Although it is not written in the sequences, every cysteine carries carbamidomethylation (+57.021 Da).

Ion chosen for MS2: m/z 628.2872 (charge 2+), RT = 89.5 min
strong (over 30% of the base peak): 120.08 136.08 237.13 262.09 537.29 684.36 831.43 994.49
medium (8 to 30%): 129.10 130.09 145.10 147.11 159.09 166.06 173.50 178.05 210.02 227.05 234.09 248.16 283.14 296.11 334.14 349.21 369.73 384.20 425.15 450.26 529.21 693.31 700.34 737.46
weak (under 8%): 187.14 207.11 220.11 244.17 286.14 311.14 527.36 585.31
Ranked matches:
  TCYFFSTTTK | 0.99
Modified residues: only the fixed ones
Precursor error: +0.6 ppm
Matched intensity: 64%
Cleavages seen: 8 of 9
From protein: Early activation antigen CD69 (Cd69, P37217)
Residues: 95-104
Protein's organism: Mus musculus
Observed mass: 1254.560 Da
Stretches of unproven order: T1-C2
Peaks accounted for: 994.49 (y8) | 262.09 (b2) | 831.43 (y7) | 684.36 (y6) | 136.08 (Imm-Y) | 537.29 (y5) | 120.08 (Imm-F) | 234.09 (a2) | 129.10 (y1-H2O) | 147.11 (y1) | 349.21 (y3) | 425.15 (b3) | 248.16 (y2) | 450.26 (y4) | 283.14 (int YF-CO) | 130.09 (y1-NH3) | 311.14 (int YF)

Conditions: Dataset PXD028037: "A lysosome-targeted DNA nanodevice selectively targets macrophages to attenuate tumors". Source species: Mus musculus. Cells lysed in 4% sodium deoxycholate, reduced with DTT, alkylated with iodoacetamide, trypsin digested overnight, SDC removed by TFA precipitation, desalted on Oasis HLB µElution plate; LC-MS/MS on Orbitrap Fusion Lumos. Digestion: trypsin. MS/MS on Orbitrap Fusion Lumos, fragmentation by HCD.